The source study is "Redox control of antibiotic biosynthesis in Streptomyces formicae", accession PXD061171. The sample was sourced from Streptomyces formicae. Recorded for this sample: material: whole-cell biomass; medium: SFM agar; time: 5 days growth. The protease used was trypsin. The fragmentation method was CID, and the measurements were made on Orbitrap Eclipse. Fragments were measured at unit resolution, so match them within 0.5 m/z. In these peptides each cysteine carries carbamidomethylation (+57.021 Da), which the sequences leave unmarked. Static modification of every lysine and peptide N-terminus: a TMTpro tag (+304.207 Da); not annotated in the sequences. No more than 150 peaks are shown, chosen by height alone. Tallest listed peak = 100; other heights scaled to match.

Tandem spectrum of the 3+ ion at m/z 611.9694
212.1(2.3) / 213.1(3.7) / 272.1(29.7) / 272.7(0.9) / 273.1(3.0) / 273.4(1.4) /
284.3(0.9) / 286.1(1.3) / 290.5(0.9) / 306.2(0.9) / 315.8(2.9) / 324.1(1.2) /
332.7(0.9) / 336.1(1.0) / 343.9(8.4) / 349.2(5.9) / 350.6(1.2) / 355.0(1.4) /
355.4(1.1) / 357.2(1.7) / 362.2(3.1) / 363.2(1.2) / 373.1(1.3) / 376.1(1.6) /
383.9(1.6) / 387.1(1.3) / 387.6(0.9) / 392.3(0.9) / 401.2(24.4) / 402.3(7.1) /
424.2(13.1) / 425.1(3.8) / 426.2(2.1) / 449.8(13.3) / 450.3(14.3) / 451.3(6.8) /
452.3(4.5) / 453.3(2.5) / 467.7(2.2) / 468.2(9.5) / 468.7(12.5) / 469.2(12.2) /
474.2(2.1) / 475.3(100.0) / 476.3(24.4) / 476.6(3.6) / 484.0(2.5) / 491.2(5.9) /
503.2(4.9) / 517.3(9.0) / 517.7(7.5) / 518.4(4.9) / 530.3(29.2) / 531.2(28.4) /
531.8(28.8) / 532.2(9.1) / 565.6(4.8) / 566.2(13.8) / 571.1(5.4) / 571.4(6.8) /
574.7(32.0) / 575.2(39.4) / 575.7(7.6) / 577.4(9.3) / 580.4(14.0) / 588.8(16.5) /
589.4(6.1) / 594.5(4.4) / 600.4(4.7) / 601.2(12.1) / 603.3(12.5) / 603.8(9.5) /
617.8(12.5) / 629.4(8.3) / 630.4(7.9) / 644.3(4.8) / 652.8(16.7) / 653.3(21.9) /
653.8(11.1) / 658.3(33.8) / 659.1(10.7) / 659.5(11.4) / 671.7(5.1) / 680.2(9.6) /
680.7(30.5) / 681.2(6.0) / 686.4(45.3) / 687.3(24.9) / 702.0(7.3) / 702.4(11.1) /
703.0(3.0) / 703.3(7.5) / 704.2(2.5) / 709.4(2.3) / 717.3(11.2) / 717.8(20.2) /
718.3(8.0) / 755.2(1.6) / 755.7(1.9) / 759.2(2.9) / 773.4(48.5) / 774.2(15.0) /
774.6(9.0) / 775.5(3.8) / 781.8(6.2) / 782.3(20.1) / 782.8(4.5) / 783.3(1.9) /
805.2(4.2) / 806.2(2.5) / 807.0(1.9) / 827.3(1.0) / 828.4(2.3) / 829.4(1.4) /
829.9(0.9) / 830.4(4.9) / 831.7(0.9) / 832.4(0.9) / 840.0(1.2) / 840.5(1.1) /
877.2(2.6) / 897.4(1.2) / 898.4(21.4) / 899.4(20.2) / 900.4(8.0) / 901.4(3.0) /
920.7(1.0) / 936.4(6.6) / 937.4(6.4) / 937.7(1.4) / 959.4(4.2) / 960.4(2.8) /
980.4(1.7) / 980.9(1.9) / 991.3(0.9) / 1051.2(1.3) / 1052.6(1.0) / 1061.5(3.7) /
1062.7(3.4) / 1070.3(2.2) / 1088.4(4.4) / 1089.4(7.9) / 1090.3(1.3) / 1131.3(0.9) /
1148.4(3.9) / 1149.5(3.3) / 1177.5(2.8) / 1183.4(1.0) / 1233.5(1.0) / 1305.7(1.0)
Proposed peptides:
1) GLPGGPDYDGAEEPR | 0.99
Calculated monoisotopic mass: 1832.8865 Da
Error: -0.1 ppm
Cleavages seen: 12 of 14
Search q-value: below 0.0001
Organism: Streptomyces formicae
Assignments: 272.1 -> y2; 401.2 -> y3; 530.3 -> y4; 601.2 -> y5; 658.3 -> y6; 773.4 -> y7; 936.4 -> y8; 468.7 -> y8++; 1148.4 -> y10; 574.7 -> y10++; 603.3 -> y11++; 680.7 -> y13++; 362.2 -> b1; 475.3 -> b2; 629.4 -> b4; 686.4 -> b5; 898.4 -> b7; 449.8 -> b7++; 1061.5 -> b8; 531.8 -> b8++; 588.8 -> b9++; 617.8 -> b10++; 652.8 -> b11++; 717.8 -> b12++; 782.3 -> b13++; 830.4 -> b14++; 517.3 -> y9-H2O++; 402.3 -> y3 isotope; 476.3 -> b2 isotope; 659.1 -> y6 isotope; 687.3 -> b5 isotope; 774.2 -> y7 isotope; 1149.5 -> y10 isotope